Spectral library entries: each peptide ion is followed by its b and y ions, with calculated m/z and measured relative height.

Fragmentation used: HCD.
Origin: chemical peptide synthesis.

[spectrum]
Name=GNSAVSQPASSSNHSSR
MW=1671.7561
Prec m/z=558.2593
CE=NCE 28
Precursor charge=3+
[172.072]=159 [b2+]
[175.119]=21 [y1+]
[259.104]=115 [b3+]
[330.141]=76 [b4+]
[349.183]=45 [y3+]
[429.209]=62 [b5+]
[431.194]=26 [y8++]
[515.239]=999 [y10++]
[516.241]=113 [b6+]
[579.268]=58 [y11++]
[622.784]=751 [y12++]
[672.319]=539 [y13++]
[707.837]=218 [y14++]
[751.353]=248 [y15++]
[774.349]=31 [y7+]
[861.381]=78 [y8+]
[932.418]=53 [y9+]
[1029.471]=368 [y10+]

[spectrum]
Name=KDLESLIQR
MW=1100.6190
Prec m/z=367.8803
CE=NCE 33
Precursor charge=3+
[175.119]=597 [y1+]
[208.634]=43 [y3++]
[244.129]=199 [b2+]
[303.178]=764 [y2+]
[357.213]=270 [b3+]
[416.262]=999 [y3+]
[486.256]=81 [b4+]
[529.346]=120 [y4+]
[573.288]=158 [b5+]
[686.372]=65 [b6+]

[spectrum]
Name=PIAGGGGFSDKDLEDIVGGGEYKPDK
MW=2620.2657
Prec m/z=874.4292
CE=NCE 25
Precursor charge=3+
[147.113]=117 [y1+]
[211.144]=640 [b2+]
[282.181]=404 [b3+]
[339.203]=180 [b4+]
[359.193]=501 [y3+]
[475.733]=152 [y9++]
[487.287]=86 [y4+]
[525.267]=143 [y10++]
[581.809]=60 [y11++]
[639.322]=79 [y12++]
[650.351]=102 [y5+]
[657.336]=123 [b8+]
[672.825]=173 [b14++]
[703.844]=47 [y13++]
[730.339]=698 [b15++]
[744.367]=103 [b9+]
[760.386]=64 [y14++]
[779.393]=69 [y6+]
[786.881]=507 [b16++]
[817.899]=57 [y15++]
[836.415]=486 [y7+]
[864.926]=83 [b18++]
[881.947]=82 [y16++]
[893.436]=311 [y8+]
[950.458]=929 [y9+]
[986.468]=83 [b21++]
[987.489]=142 [b11+]
[1049.526]=548 [y10+]
[1068.000]=68 [b22++]
[1085.021]=87 [y20++]
[1113.532]=93 [y21++]
[1132.047]=127 [b23++]
[1142.042]=102 [y22++]
[1162.610]=140 [y11+]
[1170.553]=438 [y23++]
[1206.072]=999 [y24++]
[1262.614]=85 [y25++]
[1277.637]=123 [y12+]
[1406.680]=63 [y13+]

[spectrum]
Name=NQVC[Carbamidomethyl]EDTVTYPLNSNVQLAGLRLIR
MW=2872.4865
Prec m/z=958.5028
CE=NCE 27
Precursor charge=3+
[175.119]=71 [y1+]
[243.109]=999 [b2+]
[342.177]=488 [b3+]
[502.208]=80 [b4+]
[520.340]=17 [y9++]
[631.250]=35 [b5+]
[670.412]=43 [y12++]
[727.434]=21 [y13++]
[746.277]=40 [b6+]
[783.976]=19 [y14++]
[832.502]=594 [y15++]
[847.325]=32 [b7+]
[914.034]=318 [y16++]
[964.557]=796 [y17++]
[1014.092]=264 [y18++]
[1064.615]=322 [y19++]
[1122.129]=356 [y20++]
[1186.650]=346 [y21++]
[1266.666]=988 [y22++]
[1316.200]=467 [y23++]

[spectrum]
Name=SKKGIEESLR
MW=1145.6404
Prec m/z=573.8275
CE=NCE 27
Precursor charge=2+
[175.119]=131 [y1+]
[216.134]=387 [b2+]
[344.229]=110 [b3+]
[375.235]=55 [y3+]
[401.251]=39 [b4+]
[466.264]=957 [y8++]
[504.278]=104 [y4+]
[514.335]=82 [b5+]
[530.311]=89 [y9++]
[633.320]=192 [y5+]
[643.377]=42 [b6+]
[746.404]=89 [y6+]
[772.420]=25 [b7+]
[803.426]=999 [y7+]
[931.521]=652 [y8+]

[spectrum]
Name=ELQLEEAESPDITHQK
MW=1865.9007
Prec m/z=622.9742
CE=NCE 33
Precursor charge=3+
[147.113]=275 [y1+]
[243.134]=999 [b2+]
[257.143]=25 [y4++]
[275.171]=140 [y2+]
[371.193]=106 [b3+]
[371.198]=106 [y6++]
[412.230]=84 [y3+]
[419.725]=228 [y7++]
[463.241]=126 [y8++]
[484.277]=38 [b4+]
[513.278]=191 [y4+]
[563.280]=195 [y10++]
[613.319]=29 [b5+]
[626.362]=143 [y5+]
[627.802]=48 [y11++]
[692.323]=143 [y12++]
[741.389]=84 [y6+]
[742.362]=38 [b6+]
[748.865]=66 [y13++]
[812.894]=24 [y14++]
[813.399]=46 [b7+]
[838.442]=404 [y7+]
[925.474]=256 [y8+]
[1054.516]=115 [y9+]
[1125.553]=112 [y10+]
[1254.596]=45 [y11+]

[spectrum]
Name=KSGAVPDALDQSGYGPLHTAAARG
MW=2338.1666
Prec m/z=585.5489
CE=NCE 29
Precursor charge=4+
[137.081]=13 [b3++]
[216.134]=13 [b2+]
[328.174]=19 [b7++]
[342.183]=46 [y7++]
[344.193]=29 [b4+]
[363.693]=42 [b8++]
[371.865]=14 [y11+++]
[374.215]=21 [y4+]
[420.235]=42 [b9++]
[443.261]=278 [b5+]
[445.252]=54 [y5+]
[447.251]=98 [y9++]
[475.762]=274 [y10++]
[477.748]=36 [b10++]
[541.777]=23 [b11++]
[546.299]=138 [y6+]
[557.294]=170 [y11++]
[585.804]=999 [y12++]
[629.320]=527 [y13++]
[632.978]=41 [y19+++]
[655.341]=124 [b7+]
[683.358]=325 [y7+]
[693.350]=101 [y14++]
[726.378]=410 [b8+]
[750.863]=200 [y15++]
[755.385]=26 [b23+++]
[807.405]=47 [y16++]
[839.462]=137 [b9+]
[893.495]=49 [y9+]
[950.517]=54 [y10+]
[954.489]=69 [b10+]

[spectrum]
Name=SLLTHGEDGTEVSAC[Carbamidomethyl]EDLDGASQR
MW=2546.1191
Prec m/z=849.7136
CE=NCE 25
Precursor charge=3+
[175.119]=63 [y1+]
[201.123]=40 [b2+]
[303.178]=127 [y2+]
[390.210]=492 [y3+]
[461.247]=133 [y4+]
[506.241]=50 [b10++]
[518.268]=682 [y5+]
[570.762]=447 [b11++]
[575.743]=326 [y10++]
[620.296]=216 [b12++]
[633.295]=719 [y6+]
[663.812]=272 [b13++]
[699.331]=61 [b14++]
[704.312]=52 [y13++]
[746.379]=316 [y7+]
[779.346]=44 [b15++]
[853.405]=54 [b8+]
[861.406]=672 [y8+]
[901.381]=266 [b17++]
[990.449]=534 [y9+]
[1011.474]=208 [b10+]
[1015.436]=53 [b19++]
[1043.947]=56 [b20++]
[1079.466]=49 [b21++]
[1140.517]=699 [b11+]
[1150.479]=999 [y10+]
[1221.516]=387 [y11+]
[1239.585]=801 [b12+]
[1308.548]=609 [y12+]
[1326.617]=243 [b13+]
[1397.654]=302 [b14+]
[1557.685]=60 [b15+]

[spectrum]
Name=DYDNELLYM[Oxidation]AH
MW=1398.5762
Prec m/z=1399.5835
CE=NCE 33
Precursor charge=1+
[156.077]=843 [y1+]
[227.114]=539 [y2+]
[279.098]=115 [b2+]
[374.149]=603 [y3+]
[394.124]=105 [b3+]
[508.167]=155 [b4+]
[537.213]=744 [y4+]
[637.210]=999 [b5+]
[650.297]=323 [y5+]
[750.294]=659 [b6+]
[763.381]=128 [y6+]
[863.378]=326 [b7+]
[892.423]=28 [y7+]
[1006.466]=60 [y8+]
[1026.442]=107 [b8+]
[1173.477]=20 [b9+]
[1244.514]=22 [b10+]

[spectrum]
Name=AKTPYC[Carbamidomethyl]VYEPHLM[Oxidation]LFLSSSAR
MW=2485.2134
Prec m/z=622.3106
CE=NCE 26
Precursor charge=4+
[167.098]=13 [y3++]
[175.119]=57 [y1+]
[200.139]=112 [b2+]
[210.614]=23 [y4++]
[246.156]=26 [y2+]
[254.130]=67 [y5++]
[301.187]=53 [b3+]
[310.672]=49 [y6++]
[333.188]=118 [y3+]
[361.171]=154 [b6++]
[384.206]=12 [y7++]
[398.240]=19 [b4+]
[410.705]=76 [b7++]
[420.220]=283 [y4+]
[492.236]=12 [b8++]
[507.252]=999 [y5+]
[536.251]=73 [b13+++]
[556.758]=19 [b9++]
[561.303]=77 [b5+]
[573.946]=14 [b14+++]
[620.336]=499 [y6+]
[639.337]=51 [y11++]
[642.646]=36 [y16+++]
[687.864]=519 [y12++]
[689.674]=15 [b17+++]
[721.334]=93 [b6+]
[729.352]=51 [y18+++]
[730.356]=33 [b12++]
[752.385]=80 [y13++]
[763.034]=89 [y19+++]
[767.405]=52 [y7+]
[803.873]=266 [b13++]
[805.733]=36 [y20+++]
[820.402]=96 [b7+]
[833.917]=546 [y14++]
[860.415]=590 [b14++]
[880.489]=17 [y8+]
[883.451]=248 [y15++]
[933.950]=442 [b15++]
[963.466]=69 [y16++]
[990.492]=61 [b16++]
[1027.524]=35 [y9+]
[1112.508]=34 [b9+]
[1140.608]=21 [y10+]

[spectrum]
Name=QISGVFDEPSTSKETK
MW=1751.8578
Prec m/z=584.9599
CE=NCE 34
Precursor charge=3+
[147.113]=607 [y1+]
[242.150]=135 [b2+]
[248.160]=310 [y2+]
[329.182]=61 [b3+]
[377.203]=65 [y3+]
[386.203]=196 [b4+]
[439.235]=586 [y8++]
[485.272]=79 [b5+]
[503.756]=74 [y9++]
[505.298]=73 [y4+]
[561.270]=150 [y10++]
[592.330]=129 [y5+]
[634.804]=298 [y11++]
[693.378]=218 [y6+]
[712.849]=61 [y13++]
[747.367]=76 [b7+]
[780.410]=250 [y7+]
[876.410]=48 [b8+]
[877.463]=999 [y8+]
[1006.505]=134 [y9+]
[1121.532]=148 [y10+]
[1268.600]=48 [y11+]

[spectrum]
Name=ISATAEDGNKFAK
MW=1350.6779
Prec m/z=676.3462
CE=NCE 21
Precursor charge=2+
[147.113]=234 [y1+]
[201.123]=137 [b2+]
[218.150]=149 [y2+]
[272.160]=82 [b3+]
[365.218]=127 [y3+]
[373.208]=180 [b4+]
[444.245]=108 [b5+]
[540.770]=335 [y10++]
[573.288]=98 [b6+]
[576.288]=887 [y11++]
[619.804]=999 [y12++]
[664.378]=477 [y6+]
[688.315]=272 [b7+]
[779.405]=389 [y7+]
[908.447]=449 [y8+]
[979.484]=466 [y9+]
[987.474]=136 [b10+]
[1080.532]=244 [y10+]
[1134.543]=132 [b11+]
[1151.569]=175 [y11+]
[1205.580]=315 [b12+]
[1238.601]=68 [y12+]

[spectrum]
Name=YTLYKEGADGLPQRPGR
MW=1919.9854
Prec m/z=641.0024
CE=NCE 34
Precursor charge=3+
[175.119]=141 [y1+]
[265.118]=276 [b2+]
[329.193]=162 [y3+]
[355.706]=165 [y6++]
[378.202]=74 [b3+]
[440.759]=999 [y8++]
[485.294]=14 [y4+]
[498.273]=68 [y9++]
[533.791]=52 [y10++]
[562.302]=667 [y11++]
[626.823]=981 [y12++]
[690.871]=859 [y13++]
[710.406]=133 [y6+]
[772.402]=887 [y14++]
[798.403]=34 [b6+]
[828.944]=410 [y15++]
[879.468]=87 [y16++]
[880.511]=200 [y8+]
[995.538]=19 [y9+]
[1041.489]=32 [b9+]